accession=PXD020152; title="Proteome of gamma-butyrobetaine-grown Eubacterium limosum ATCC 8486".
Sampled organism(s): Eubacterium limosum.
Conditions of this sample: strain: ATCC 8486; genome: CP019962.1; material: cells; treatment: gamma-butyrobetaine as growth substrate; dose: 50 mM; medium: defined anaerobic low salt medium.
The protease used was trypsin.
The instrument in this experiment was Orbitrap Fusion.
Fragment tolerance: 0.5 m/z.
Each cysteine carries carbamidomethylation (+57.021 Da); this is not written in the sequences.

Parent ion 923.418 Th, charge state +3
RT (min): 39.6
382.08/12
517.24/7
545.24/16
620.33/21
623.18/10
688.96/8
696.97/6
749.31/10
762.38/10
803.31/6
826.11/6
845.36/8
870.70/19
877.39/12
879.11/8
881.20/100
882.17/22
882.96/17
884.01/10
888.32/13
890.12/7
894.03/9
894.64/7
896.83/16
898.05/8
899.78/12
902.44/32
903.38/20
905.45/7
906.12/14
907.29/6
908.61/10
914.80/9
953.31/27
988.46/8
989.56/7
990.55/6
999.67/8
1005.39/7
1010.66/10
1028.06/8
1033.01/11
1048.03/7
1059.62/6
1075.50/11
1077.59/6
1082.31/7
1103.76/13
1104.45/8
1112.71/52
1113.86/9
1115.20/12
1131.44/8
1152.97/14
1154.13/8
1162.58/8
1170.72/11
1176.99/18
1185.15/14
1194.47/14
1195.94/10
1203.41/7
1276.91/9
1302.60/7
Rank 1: AFYYPEFSGSNLFYEGFEGTDSLK
Match confidence: 90%
Also possible: none
Elemental formula: C131H174N26O41; Residues whose order the peaks leave open: A1-Y3, P5-E6, F7-S8, G9-L12, G16-F17, G19-K24
Fragment assignments: b(3) = 382.08, a(4) = 517.24, b(4) = 545.24, y(6) = 620.33, b(12)(2+) = 688.96, y(12)(2+) = 696.97, y(7) = 749.31, b(13)(2+) = 762.38, b(15)(2+) = 908.61, y(9) = 953.31, y(18)(2+) = 999.67, b(8) = 1005.39, b(17)(2+) = 1010.66, y(10) = 1082.31, b(19)(2+) or y(20)-18(2+) = 1103.76, y(20)(2+) = 1112.71, b(10)-18 = 1131.44, y(21)-18(2+) = 1185.15, y(21)(2+) = 1194.47, b(23)-18(2+) = 1302.60